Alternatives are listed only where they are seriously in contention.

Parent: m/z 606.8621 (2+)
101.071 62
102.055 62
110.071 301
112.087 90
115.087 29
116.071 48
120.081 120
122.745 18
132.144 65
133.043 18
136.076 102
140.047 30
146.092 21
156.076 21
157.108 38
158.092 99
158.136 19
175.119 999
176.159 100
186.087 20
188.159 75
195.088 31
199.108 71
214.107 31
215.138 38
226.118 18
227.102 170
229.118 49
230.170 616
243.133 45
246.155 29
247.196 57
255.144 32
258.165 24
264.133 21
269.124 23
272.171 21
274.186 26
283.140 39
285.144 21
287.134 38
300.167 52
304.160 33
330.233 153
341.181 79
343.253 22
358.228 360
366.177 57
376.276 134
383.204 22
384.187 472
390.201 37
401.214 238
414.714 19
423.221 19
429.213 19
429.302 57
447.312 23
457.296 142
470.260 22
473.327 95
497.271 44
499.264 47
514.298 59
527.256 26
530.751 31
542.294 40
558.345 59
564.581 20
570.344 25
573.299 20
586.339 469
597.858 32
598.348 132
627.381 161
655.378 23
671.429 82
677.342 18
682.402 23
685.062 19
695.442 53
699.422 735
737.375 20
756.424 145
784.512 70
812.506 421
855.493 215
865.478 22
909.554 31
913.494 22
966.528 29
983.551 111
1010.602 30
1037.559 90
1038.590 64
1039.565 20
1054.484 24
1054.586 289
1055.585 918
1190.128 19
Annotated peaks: 175.119 -> y(1), 699.422 -> b(4), 230.170 -> tag ion, 384.187 -> y(3)-17, 586.339 -> b(3), 812.506 -> b(5), 358.228 -> b(1), 401.214 -> y(3), 855.493 -> y(7), 227.102 -> int(PE), 627.381 -> y(5), 330.233 -> a(1), 756.424 -> y(6), 457.296 -> b(2), 598.348 -> precursor-17(2+), 158.092 -> y(1)-17, 112.087 -> Imm-R-17, 671.429 -> a(4), 199.108 -> int(PE-28), 784.512 -> a(5), 102.055 -> Imm-E, 101.071 -> Imm-Q, 558.345 -> a(3), 514.298 -> y(4), 429.302 -> a(2), 229.118 -> int(VE), 243.133 -> int(EL), 497.271 -> y(4)-17, 215.138 -> int(EL-28), 287.134 -> y(2)-17, 157.108 -> y(1)-18, 304.160 -> y(2), 597.858 -> precursor-18(2+), 909.554 -> b(6), 682.402 -> b(4)-17, 383.204 -> y(3)-18
Suggested sequence: (tmt)-QVELIPER
Est. probability: 99%
Formula: C51[13C]4H94N13[15N]O16
Calculated mass: 1211.7077 Da
Precursor mass error: +1.6 ppm
Share of listed intensity explained: 63%
Cleavages seen: 7 of 7
Protein: Ubiquitin carboxyl-terminal hydrolase (NEMVEDRAFT_v1g207805, A7S704)
Location: 47-54
Taxon: Nematostella vectensis
Measured neutral mass: 1211.710 Da
Order not fixed by the main ion series: none

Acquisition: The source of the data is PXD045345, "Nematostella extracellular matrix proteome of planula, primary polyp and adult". Sampled organism(s): Nematostella vectensis. Experimental condition: material: decellularized mesoglea (extracellular matrix). The protease used was trypsin. Spectrometer: Q Exactive.